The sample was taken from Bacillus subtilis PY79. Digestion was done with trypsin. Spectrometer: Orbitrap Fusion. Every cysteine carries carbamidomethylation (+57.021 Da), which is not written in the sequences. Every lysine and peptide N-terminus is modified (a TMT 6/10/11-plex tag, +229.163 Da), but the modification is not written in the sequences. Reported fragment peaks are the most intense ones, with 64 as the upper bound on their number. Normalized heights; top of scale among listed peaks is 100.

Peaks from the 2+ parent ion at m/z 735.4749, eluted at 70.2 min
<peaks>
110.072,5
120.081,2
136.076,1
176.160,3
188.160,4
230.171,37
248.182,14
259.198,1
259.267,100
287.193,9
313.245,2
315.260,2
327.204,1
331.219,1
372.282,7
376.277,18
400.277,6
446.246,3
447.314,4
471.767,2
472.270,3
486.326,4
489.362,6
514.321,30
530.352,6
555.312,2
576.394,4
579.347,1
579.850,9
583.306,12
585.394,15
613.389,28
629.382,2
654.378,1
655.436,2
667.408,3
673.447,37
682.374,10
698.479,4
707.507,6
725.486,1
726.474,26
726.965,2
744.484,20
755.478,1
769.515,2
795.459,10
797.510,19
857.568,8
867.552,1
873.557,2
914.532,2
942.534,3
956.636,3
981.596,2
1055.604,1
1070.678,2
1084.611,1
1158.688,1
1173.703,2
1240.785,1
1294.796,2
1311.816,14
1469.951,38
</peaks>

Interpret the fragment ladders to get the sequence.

The precursor's neutral mass is 1468.935 Da, given m/z 735.4749 and charge 2+.

The y series is read from the C-terminus and starts from water plus a proton (19.018):
y1 376.277: +357.259 = K(+229.16)
y2 489.362: +113.085 = L/I
y3 576.394: +87.032 = S
y4 673.447: +97.053 = P
y5 744.484: +71.037 = A
y6 857.568: +113.084 = L/I
y7 956.636: +99.068 = V
y8 1070.678: +114.042 = N
From the final y ion to the whole peptide (MH+): 399.26 = a mass that would fit A + V, or G + L/I, after taking off the terminal +229.16

The b-ion series, read from the N-terminus, with a start of 1.007 (one proton):
b1 287.193: +286.186 = G with the terminal +229.16
b2 400.277: +113.084 = L/I
b3 514.321: +114.044 = N
b4 613.389: +99.068 = V
b5 726.474: +113.085 = L/I
b6 797.510: +71.036 = A
b8 981.596: +184.086 = a mass that would fit P + S
The whole peptide (MH+ - H2O) lies 470.34 above the last b ion, matching a mass that would fit K(+229.16) + L/I

So the match is GLNVIAPSLK, and its mass works out to 1468.938 Da. Telling L from I takes more than these masses.

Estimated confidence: very high
Labelled peaks: 376.28 y1, 489.36 y2, 576.39 y3, 673.45 y4, 744.48 y5, 857.57 y6, 956.64 y7, 1070.68 y8, 287.19 b1, 400.28 b2, 514.32 b3, 613.39 b4, 726.47 b5, 797.51 b6, 981.60 b8, 655.44 y4-H2O, 259.20 a1, 372.28 a2, 486.33 a3, 585.39 a4, 698.48 a5, 769.52 a6, 726.97 prec-NH3(2+), 1469.95 prec, 327.20 internal-LNV, 230.17 tag ion